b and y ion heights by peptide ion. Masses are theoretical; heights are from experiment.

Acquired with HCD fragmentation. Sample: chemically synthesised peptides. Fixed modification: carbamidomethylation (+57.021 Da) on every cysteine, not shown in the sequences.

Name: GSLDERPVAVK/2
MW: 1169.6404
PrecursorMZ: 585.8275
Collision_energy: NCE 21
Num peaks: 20
145.061 2 b2
147.113 59 y1
246.181 23 y2
317.218 9 y3
373.172 16 b4
399.745 93 y7++
457.259 9 y8++
463.241 17 b9++
502.214 9 b5
512.775 31 b10++
513.340 6 y5
513.801 21 y9++
557.317 13 y10++
658.315 13 b6
669.441 21 y6
798.483 25 y7
854.437 12 b8
913.510 9 y8
925.474 48 b9
1024.542 100 b10

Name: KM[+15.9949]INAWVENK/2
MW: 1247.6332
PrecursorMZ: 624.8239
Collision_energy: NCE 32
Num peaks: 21
147.113 37 y1
261.156 100 y2
276.138 23 b2
380.694 10 b6++
389.222 10 b3
390.198 36 y3
430.228 2 b7++
487.259 1 y8++
489.267 38 y4
503.265 5 b4
560.776 2 y9++
574.302 20 b5
675.346 28 y5
746.383 24 y6
760.381 31 b6
859.449 26 b7
860.426 52 y7
973.510 68 y8
988.492 22 b8
1102.535 8 b9
1120.546 28 y9

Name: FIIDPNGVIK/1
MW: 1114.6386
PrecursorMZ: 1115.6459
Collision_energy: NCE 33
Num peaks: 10
147.113 8 y1
260.197 12 y2
261.160 16 b2
416.287 16 y4
489.271 8 b4
530.330 6 y5
627.382 100 y6
742.409 6 y7
757.388 5 b7
856.456 6 b8

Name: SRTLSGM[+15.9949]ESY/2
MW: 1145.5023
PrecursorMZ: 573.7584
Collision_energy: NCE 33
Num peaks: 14
182.081 100 y1
244.140 11 b2
269.113 61 y2
345.188 8 b3
375.184 13 b7++
398.156 3 y3
439.705 9 b8++
458.272 32 b4
483.221 8 b9++
545.304 38 b5
602.326 76 b6
749.361 78 b7
878.404 68 b8
965.436 35 b9

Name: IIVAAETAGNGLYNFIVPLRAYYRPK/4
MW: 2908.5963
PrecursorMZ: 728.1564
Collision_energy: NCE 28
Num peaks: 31
147.113 4 y1
227.175 70 b2
244.166 3 y2
326.244 21 b3
397.281 12 b4
468.318 9 b5
546.316 2 y13+++
582.338 43 y9++
597.361 11 b6
600.670 7 y14+++
631.872 45 y10++
688.414 88 y11++
698.408 10 b7
738.072 3 y19+++
761.948 52 y12++
769.445 6 b8
771.755 4 y20+++
797.430 5 y6
818.970 98 y13++
838.448 5 y22+++
889.487 18 b24+++
895.150 7 y24+++
900.501 100 y14++
957.043 9 y15++
985.554 22 y16++
997.531 32 b11
1042.576 11 y17++
1071.086 21 y18++
1106.605 10 y19++
1110.615 6 b12
1157.129 6 y20++

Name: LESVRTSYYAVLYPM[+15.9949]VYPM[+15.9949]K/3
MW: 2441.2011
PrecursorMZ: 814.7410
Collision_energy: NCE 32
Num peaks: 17
147.113 10 y1
243.134 15 b2
391.201 86 y3
449.214 78 y7++
530.746 26 y8++
550.275 20 b9++
554.264 24 y4
585.793 27 b10++
897.421 100 y7
936.479 25 b8
1060.484 40 y8
1099.542 23 b9
1100.544 8 y18++
1170.579 92 b10
1269.647 64 b11
1382.731 31 b12
1545.795 15 b13

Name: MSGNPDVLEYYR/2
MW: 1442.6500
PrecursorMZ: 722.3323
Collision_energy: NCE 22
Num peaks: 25
175.119 3 y1
219.080 15 b2
276.101 3 b3
338.182 5 y2
390.144 48 b4
487.197 1 b5
501.246 12 y3
527.764 32 y8++
584.785 6 y9++
602.224 3 b6
613.296 4 y10++
630.288 15 y4
656.812 8 y11++
701.292 7 b7
743.372 32 y5
814.376 4 b8
842.441 9 y6
943.419 2 b9
957.468 7 y7
1054.520 100 y8
1106.482 1 b10
1168.563 4 y9
1225.585 14 y10
1269.546 1 b11
1312.617 7 y11

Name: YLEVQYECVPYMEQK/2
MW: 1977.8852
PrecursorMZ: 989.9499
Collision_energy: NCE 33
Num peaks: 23
147.113 3 y1
275.171 10 y2
277.155 58 b2
404.214 9 y3
406.197 49 b3
505.266 9 b4
535.254 17 y4
633.324 4 b5
698.318 5 y5
795.371 100 y6
796.388 39 b6
894.439 9 y7
925.430 1 b7
1054.470 11 y8
1085.461 1 b8
1183.512 12 y9
1184.529 8 b9
1346.576 16 y10
1474.634 5 y11
1573.703 3 y12
1575.686 1 b12
1702.745 1 y13
1704.728 1 b13